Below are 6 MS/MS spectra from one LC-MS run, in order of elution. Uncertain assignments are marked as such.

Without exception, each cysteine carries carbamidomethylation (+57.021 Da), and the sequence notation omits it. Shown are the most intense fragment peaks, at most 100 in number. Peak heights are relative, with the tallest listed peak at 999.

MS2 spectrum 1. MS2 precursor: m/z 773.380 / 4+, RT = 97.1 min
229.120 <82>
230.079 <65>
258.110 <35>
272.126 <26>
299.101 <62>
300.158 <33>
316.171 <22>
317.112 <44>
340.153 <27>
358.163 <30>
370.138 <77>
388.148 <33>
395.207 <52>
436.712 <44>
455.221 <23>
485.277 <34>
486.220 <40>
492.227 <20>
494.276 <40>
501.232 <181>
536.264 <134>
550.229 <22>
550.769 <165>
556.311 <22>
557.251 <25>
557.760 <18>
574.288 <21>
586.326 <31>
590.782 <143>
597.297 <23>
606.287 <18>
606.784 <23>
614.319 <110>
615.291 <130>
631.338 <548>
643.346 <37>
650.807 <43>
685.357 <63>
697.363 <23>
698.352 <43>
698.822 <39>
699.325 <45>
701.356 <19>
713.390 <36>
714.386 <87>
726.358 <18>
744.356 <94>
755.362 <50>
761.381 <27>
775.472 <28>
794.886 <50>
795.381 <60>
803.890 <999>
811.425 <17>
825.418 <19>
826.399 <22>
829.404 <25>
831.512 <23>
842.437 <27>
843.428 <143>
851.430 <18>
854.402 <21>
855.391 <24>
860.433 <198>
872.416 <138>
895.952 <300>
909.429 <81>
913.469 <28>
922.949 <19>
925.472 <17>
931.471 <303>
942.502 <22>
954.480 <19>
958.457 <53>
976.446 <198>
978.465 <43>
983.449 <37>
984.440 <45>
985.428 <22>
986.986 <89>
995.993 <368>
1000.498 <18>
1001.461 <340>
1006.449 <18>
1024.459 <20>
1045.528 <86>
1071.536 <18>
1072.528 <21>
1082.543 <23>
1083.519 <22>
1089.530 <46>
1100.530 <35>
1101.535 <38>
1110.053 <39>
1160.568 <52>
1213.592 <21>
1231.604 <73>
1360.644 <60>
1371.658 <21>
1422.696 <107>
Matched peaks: 395.207 is y3, 494.276 is y4, 631.338 is y5, 316.171 is y5 2+, 909.429 is y7, 455.221 is y7 2+, 1024.459 is y8, 590.782 is y9 2+, 698.822 is y11 2+, 755.362 is y12 2+, 803.890 is y13 2+, 536.264 is y13 3+, 860.433 is y14 2+, 895.952 is y15 2+, 931.471 is y16 2+, 995.993 is y17 2+, 1045.528 is y18 2+, 1110.053 is y19 2+, 925.472 is y24 3+, 954.480 is y25 3+, 230.079 is b2, 317.112 is b3, 388.148 is b4, 744.356 is b7, 872.416 is b8, 436.712 is b8 2+, 1001.461 is b9, 501.232 is b9 2+, 1100.530 is b10, 550.769 is b10 2+, 615.291 is b11 2+, 650.807 is b12 2+, 1371.658 is b13, 1006.449 is y8-H2O, 794.886 is y13-H2O 2+, 795.381 is y13-NH3 2+, 851.430 is y14-H2O 2+, 922.949 is y16-NH3 2+, 986.986 is y17-H2O 2+, 1101.535 is y19-NH3 2+, 1422.696 is y25-NH3 2+, 299.101 is b3-H2O, 370.138 is b4-H2O, 854.402 is b8-H2O, 855.391 is b8-NH3, 983.449 is b9-H2O, 984.440 is b9-NH3, 492.227 is b9-H2O 2+, 606.287 is b11-H2O 2+, 1082.543 is b20-H2O 2+, 1072.528 is a10, 229.120 is internal DL, 258.110 is internal QE, 272.126 is internal EAA, 300.158 is internal VEA, 340.153 is internal EVE-H2O, 358.163 is internal EVE, 485.277 is internal KDLQ, 486.220 is internal DLQE, 550.229 is internal DRDY, 698.352 is internal PITDRD, 606.784 is b11-H2O 2+ iso1, 699.325 is y11 2+ iso1
Likeliest peptide: (carb)-DASAKDLQEVEAALPITDRDYDHVYGR
Chance of being right: 80%
Not ruled out: -

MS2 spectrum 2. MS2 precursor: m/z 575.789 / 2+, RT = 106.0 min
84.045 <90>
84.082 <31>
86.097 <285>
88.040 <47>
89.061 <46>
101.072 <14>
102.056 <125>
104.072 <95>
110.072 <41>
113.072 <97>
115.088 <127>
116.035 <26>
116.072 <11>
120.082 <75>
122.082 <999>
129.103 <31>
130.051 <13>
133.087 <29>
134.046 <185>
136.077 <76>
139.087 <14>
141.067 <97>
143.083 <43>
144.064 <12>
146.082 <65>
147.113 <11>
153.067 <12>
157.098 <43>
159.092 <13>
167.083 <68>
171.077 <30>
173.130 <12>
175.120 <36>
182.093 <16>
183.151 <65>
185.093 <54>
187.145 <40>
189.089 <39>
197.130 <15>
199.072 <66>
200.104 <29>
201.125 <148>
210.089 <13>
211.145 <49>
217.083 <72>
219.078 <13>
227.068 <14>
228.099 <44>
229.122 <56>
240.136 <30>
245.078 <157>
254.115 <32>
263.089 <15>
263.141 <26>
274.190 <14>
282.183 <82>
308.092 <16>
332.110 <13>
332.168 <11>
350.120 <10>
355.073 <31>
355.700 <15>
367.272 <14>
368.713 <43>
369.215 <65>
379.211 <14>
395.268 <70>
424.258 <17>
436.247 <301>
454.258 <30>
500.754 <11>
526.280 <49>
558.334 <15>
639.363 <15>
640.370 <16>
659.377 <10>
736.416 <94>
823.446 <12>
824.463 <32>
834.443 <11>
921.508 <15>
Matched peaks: 134.046 is y1, 263.089 is y2, 350.120 is y3, 143.083 is b1, 240.136 is b2, 424.258 is b4, 116.035 is y1-H2O, 245.078 is y2-H2O, 332.110 is y3-H2O, 115.088 is a1, 282.183 is internal PLA, 395.268 is internal PLAL, 558.334 is internal PLALY, 659.377 is internal PLALYT, 84.045 is immonium E-H2O, 86.097 is immonium L/I, 88.040 is immonium D, 102.056 is immonium E, 136.077 is immonium Y
Likeliest peptide: (carb)-VPLALYTSED
Chance of being right: 75%
Not ruled out: -

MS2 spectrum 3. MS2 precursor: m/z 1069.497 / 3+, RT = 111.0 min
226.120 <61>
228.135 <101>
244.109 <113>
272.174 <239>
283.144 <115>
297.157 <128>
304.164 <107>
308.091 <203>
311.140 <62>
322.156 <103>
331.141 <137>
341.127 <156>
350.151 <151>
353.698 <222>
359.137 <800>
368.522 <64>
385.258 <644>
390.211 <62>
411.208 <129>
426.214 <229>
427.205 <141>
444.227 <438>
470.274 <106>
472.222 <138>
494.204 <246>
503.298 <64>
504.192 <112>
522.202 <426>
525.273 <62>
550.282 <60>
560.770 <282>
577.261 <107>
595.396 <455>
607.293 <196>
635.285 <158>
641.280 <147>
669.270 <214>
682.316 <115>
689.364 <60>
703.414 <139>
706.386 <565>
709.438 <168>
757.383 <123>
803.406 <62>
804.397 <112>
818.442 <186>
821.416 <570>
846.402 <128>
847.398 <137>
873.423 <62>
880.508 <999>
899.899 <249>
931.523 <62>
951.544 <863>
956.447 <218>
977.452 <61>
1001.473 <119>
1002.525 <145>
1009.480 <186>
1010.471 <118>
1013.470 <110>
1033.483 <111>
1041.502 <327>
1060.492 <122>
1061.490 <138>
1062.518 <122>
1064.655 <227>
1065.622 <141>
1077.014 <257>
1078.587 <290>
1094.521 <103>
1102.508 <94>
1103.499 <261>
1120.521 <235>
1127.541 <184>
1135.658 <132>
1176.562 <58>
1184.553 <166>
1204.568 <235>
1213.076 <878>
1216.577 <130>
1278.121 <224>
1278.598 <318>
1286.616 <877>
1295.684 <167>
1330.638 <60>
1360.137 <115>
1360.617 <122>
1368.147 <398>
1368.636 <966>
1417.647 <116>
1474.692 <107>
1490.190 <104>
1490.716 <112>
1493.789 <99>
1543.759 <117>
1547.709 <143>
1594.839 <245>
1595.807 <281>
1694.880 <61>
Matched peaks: 272.174 is y2, 706.386 is y5, 353.698 is y5 2+, 821.416 is y6, 411.208 is y6 2+, 1120.521 is y9, 560.770 is y9 2+, 682.316 is y11 2+, 899.899 is y15 2+, 956.447 is y16 2+, 1041.502 is y18 2+, 1077.014 is y19 2+, 1127.541 is y20 2+, 1184.553 is y21 2+, 1213.076 is y22 2+, 1286.616 is y23 2+, 1368.147 is y24 2+, 472.222 is b4, 635.285 is b5, 689.364 is y5-NH3, 803.406 is y6-H2O, 804.397 is y6-NH3, 1102.508 is y9-H2O, 1103.499 is y9-NH3, 1204.568 is y22-NH3 2+, 1278.598 is b12-NH3, 444.227 is a4, 607.293 is a5, 359.137 is internal N(deam)GW, 522.202 is internal N(deam)GWY
Likeliest peptide: IN(deam)GWYFGNTAGLLGTYNNEPSDDFMRPR
Chance of being right: 50%
Not ruled out: -

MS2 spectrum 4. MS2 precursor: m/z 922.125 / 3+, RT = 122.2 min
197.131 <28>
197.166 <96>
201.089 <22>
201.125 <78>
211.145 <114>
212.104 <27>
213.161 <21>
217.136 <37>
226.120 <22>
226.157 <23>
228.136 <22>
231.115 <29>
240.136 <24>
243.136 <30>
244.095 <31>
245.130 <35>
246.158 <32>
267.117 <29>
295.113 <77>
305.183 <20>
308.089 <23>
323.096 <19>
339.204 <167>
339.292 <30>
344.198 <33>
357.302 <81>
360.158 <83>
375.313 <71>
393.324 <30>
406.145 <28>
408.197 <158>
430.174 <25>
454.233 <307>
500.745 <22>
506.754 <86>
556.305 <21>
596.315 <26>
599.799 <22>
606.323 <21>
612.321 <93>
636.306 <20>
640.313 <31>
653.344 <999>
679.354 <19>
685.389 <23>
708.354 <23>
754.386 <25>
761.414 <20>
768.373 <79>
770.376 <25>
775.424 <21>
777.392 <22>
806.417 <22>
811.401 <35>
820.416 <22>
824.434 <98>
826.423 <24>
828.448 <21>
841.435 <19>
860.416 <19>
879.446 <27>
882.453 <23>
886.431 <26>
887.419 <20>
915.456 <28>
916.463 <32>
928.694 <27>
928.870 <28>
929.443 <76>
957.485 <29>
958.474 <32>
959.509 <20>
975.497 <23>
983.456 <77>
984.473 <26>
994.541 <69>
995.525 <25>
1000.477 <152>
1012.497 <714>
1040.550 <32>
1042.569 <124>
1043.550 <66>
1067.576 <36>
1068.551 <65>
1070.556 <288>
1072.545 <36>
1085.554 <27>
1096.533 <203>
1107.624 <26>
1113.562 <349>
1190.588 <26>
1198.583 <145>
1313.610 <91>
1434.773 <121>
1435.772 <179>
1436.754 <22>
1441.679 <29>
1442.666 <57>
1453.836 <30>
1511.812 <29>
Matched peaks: 246.158 is y2, 556.305 is y4, 653.344 is y5, 768.373 is y6, 915.456 is y7, 1012.497 is y8, 506.754 is y8 2+, 1198.583 is y9, 599.799 is y9 2+, 1313.610 is y10, 1441.679 is y11, 826.423 is y13 2+, 929.443 is b7, 1000.477 is b8, 500.745 is b8 2+, 1113.562 is b9, 983.456 is b8-NH3, 1096.533 is b9-NH3, 916.463 is b15-H2O 2+, 211.145 is internal LP, 217.136 is internal PF-CO, 243.136 is internal EI, 244.095 is internal QD, 245.130 is internal PF, 339.204 is internal PIQ, 360.158 is internal PFD, 408.197 is internal PFY, 430.174 is internal QDW, 454.233 is internal PIQD, 640.313 is internal PIQDW
Likeliest peptide: DRK(carb)EIEDALPIQDWPFDPFYAR
Chance of being right: 35%
Not ruled out: -

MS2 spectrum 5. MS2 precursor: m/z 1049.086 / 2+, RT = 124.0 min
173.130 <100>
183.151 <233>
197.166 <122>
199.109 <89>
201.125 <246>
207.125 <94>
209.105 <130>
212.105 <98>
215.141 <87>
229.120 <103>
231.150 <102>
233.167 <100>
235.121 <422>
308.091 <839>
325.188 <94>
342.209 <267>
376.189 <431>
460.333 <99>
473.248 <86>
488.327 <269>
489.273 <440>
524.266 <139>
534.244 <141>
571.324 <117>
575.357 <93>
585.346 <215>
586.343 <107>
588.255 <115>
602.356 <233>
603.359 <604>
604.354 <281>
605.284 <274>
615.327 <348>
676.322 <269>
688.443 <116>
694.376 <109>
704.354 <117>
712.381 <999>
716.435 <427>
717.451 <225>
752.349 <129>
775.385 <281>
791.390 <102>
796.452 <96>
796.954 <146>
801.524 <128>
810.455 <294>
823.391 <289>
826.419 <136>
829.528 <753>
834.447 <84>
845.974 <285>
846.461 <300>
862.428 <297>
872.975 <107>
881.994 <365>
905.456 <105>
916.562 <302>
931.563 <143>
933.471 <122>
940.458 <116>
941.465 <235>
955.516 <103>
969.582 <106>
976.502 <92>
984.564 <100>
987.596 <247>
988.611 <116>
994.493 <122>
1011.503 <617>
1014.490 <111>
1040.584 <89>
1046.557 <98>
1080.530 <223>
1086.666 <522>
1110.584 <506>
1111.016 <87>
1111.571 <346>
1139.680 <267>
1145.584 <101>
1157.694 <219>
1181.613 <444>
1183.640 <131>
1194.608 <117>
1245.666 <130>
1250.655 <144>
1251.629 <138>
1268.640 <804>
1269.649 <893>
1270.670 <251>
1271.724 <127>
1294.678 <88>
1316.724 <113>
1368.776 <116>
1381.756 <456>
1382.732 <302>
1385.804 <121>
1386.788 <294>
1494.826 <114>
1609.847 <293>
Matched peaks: 615.327 is y6, 712.381 is y7, 826.419 is y8, 940.458 is y9, 1011.503 is y10, 1110.584 is y11, 1181.613 is y12, 1268.640 is y13, 1381.756 is y14, 1494.826 is y15, 1609.847 is y16, 488.327 is b4, 603.359 is b5, 716.435 is b6, 829.528 is b7, 916.562 is b8, 987.596 is b9, 1086.666 is b10, 1157.694 is b11, 1271.724 is b12, 1385.804 is b13, 810.455 is b15 2+, 845.974 is b16 2+, 994.493 is y10-NH3, 1250.655 is y13-H2O, 1251.629 is y13-NH3, 976.502 is y19-NH3 2+, 585.346 is b5-H2O, 969.582 is b9-H2O, 1139.680 is b11-H2O, 1368.776 is b13-NH3, 872.975 is b17-NH3 2+, 460.333 is a4, 575.357 is a5, 688.443 is a6, 801.524 is a7, 1040.584 is precursor-NH3 2+, 173.130 is internal LS-CO, 201.125 is internal LS, 207.125 is internal PH-CO, 209.105 is internal HA, 212.105 is internal NP, 229.120 is internal LD, 235.121 is internal PH, 376.189 is internal FLD, 489.273 is internal FLDL, 524.266 is internal PHAAF, 1269.649 is y13 iso1
Likeliest peptide: KVFLDLLSAVANNPHAAFGL
Chance of being right: 99%
Not ruled out: -
Intensity explained: 60%
Protein's organism: Ixodes scapularis
Cleavage: one end was not made by the enzyme

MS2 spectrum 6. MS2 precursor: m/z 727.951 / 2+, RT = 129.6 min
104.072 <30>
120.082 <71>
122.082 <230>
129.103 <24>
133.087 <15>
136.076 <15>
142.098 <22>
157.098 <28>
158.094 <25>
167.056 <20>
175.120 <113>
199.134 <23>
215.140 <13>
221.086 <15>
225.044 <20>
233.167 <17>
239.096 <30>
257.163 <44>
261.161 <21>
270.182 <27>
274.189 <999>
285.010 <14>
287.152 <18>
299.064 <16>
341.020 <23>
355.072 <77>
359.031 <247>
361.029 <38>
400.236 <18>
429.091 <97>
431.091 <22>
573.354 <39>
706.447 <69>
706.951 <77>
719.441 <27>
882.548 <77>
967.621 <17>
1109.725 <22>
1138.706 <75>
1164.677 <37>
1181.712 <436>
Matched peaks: 175.120 is y1, 274.189 is y2, 882.548 is y8, 157.098 is b1, 270.182 is b2, 573.354 is b4, 967.621 is b8, 1181.712 is b10, 158.094 is y1-NH3, 257.163 is y2-NH3, 1164.677 is b10-NH3, 129.103 is a1, 719.441 is precursor-NH3 2+, 233.167 is internal LF-CO, 261.161 is internal LF, 120.082 is immonium F
Likeliest peptide: (carb)-LLFRPIALVDVR
Chance of being right: 85%
Not ruled out: -
Intensity explained: 62%

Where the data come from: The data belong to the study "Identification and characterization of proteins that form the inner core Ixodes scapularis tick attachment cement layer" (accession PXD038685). Species in the dataset: Ixodes scapularis and Oryctolagus cuniculus. The study identifies proteins forming the inner core layer of Ixodes scapularis attachment cement, aiming to find targets whose disruption would prevent tick feeding. Cement was isolated by laser-capture microdissection from cryosections of rabbit skin biopsies at sites where adult female ticks had been attached for 6 h or 24 h, and proteins were identified by LC-MS/MS, with unfed tick mouthparts used for comparison. Conditions of this sample: extract: urea protein extract, trypsin digest. Proteins were proteolysed with trypsin. Analysis was carried out on Q Exactive HF.